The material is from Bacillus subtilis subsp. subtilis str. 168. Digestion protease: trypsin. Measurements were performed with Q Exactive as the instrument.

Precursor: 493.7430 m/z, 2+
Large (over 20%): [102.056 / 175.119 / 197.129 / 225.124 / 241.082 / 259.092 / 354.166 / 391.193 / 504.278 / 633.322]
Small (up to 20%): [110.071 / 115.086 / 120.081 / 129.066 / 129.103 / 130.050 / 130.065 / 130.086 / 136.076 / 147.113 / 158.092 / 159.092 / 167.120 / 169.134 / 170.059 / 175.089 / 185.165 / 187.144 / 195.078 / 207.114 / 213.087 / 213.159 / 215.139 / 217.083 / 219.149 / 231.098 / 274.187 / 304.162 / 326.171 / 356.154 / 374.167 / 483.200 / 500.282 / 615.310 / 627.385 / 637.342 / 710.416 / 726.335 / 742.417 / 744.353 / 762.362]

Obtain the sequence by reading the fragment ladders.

Charge 2+ and m/z 493.7430 put the neutral mass of the precursor at 985.471 Da.

Beginning at water plus a proton (19.018), read the y ions from the C-terminus:
y1 175.119: +156.101 = R
y2 304.162: +129.043 = E
y3 391.193: +87.031 = S
y4 504.278: +113.085 = L/I
y5 633.322: +129.044 = E
y6 762.362: +129.040 = E
From the last y ion to the whole peptide (MH+): 224.12 = a stretch that the mass alone does not identify

We read the b series from the N-terminus, starting from a proton (1.007):
b ion 225.124: +224.117 = a stretch that the mass alone does not identify
b ion 354.166: +129.042 = E

Partial sequence: (224.117 Da)EELSER. Mass does not tell L from I, so L stands for either.

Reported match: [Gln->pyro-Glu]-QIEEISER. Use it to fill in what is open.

224.117 = [Gln->pyro-Glu]-QI (calculated 224.116)
Its calculated mass is 985.472 Da, and the precursor gives 985.471.

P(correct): 0.99
Labelled peaks:
175.119	y1
304.162	y2
391.193	y3
504.278	y4
633.322	y5
762.362	y6
225.124	b2
354.166	b3
158.092	y1-NH3
374.167	y3-NH3
615.310	y5-H2O
744.353	y6-H2O
207.114	b2-H2O
197.129	a2
326.171	a3
217.083	SE internal
231.098	EE-CO internal
241.082	EE-H2O internal
259.092	EE internal
102.056	imm E